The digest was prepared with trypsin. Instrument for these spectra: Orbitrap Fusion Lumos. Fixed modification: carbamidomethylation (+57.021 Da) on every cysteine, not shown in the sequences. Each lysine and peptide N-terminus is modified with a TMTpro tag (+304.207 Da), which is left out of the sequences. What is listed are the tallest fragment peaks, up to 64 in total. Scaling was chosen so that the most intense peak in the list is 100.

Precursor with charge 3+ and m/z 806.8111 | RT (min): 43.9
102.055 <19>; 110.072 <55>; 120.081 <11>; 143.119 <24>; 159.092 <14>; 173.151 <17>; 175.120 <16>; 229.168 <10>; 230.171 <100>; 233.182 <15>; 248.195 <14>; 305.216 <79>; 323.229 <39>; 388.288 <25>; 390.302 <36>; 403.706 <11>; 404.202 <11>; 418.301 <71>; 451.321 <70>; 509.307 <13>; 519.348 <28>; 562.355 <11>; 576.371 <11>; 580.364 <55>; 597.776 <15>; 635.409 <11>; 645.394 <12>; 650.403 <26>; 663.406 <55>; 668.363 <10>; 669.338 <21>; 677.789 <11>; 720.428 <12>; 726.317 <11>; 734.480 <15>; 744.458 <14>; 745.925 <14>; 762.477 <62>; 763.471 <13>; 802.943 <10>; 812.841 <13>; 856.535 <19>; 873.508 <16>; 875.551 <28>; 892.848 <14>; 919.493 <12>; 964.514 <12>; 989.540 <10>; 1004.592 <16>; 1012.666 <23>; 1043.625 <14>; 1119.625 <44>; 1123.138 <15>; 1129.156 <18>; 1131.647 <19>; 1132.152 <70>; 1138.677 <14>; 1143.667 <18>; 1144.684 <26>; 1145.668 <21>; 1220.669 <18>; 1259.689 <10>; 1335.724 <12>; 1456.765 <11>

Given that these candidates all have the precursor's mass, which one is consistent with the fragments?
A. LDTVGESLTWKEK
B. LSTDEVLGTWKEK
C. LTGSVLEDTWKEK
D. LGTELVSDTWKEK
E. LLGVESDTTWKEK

Answer: C, LTGSVLEDTWKEK.

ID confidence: near certain
Fragment annotation: 305.216 = cleaved tag; 418.301 = b1+; 451.321 = y1+; 762.477 = b5+; 580.364 = y2+; 663.406 = b4+; 1119.625 = b8+; 390.302 = a1+; 519.348 = b2+; 875.551 = b6+; 650.403 = y5++; 1012.666 = y3+; 102.055 = imm(E); 1220.669 = b9+; 1004.592 = b7+; 734.480 = a5+; 159.092 = imm(W); 744.458 = b5-H2O+; 645.394 = b4-H2O+; 562.355 = y2-H2O+; 635.409 = a4+; 576.371 = b3+